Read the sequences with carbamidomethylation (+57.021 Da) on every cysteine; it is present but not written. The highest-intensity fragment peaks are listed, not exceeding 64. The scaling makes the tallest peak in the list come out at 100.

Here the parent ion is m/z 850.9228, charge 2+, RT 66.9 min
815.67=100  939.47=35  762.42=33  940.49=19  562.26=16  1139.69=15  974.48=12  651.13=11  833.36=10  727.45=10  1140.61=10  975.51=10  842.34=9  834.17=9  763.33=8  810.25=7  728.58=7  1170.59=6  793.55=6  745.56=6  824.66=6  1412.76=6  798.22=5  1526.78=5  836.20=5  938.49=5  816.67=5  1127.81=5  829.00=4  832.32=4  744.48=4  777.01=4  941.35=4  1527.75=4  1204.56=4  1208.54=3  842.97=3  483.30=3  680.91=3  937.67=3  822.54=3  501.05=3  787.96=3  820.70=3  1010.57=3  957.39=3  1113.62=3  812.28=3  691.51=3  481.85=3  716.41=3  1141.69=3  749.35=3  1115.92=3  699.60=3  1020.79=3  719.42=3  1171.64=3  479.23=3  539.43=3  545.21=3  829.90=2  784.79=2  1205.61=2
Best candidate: AVTELGRPDAESWNR
Estimated confidence: 99%
PTMs: none | Molecular formula: C72H113N23O25 | Backbone bonds with an ion: 9 of 14 | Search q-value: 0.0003 | Order not fixed by the main ion series: V2-E4, L5-R7, S12-W13
Matched peaks: {"y4": 562.26, "y5": 691.51, "y6": 762.42, "y8": 974.48, "y11(2+)": 651.13, "y14(2+)": 815.67, "b7": 727.45, "b8": 824.66, "b9": 939.47, "b10": 1010.57, "b11": 1139.69, "b13": 1412.76, "b14": 1526.78, "y4-NH3": 545.21, "y6-H2O": 744.48, "y8-NH3": 957.39, "y9-NH3": 1113.62, "y10-NH3": 1170.59, "y6 13C": 763.33, "b9 13C": 940.49, "y8 13C": 975.51, "b11 13C": 1140.61, "y10-NH3 13C": 1171.64, "b14 13C": 1527.75}

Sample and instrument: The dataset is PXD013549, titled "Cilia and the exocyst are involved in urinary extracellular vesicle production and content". Species: Canis lupus familiaris. Recorded for this sample: strain: MDCK; material: extracellular vesicles from conditioned medium; medium: MEM with 5% exosome-depleted FBS; extract: ultracentrifugation pellet, tryptic digest. Digestion: trypsin. Mass spectrometer used: LTQ Orbitrap Elite. Fragment masses are of low resolution, good to about 0.5 m/z.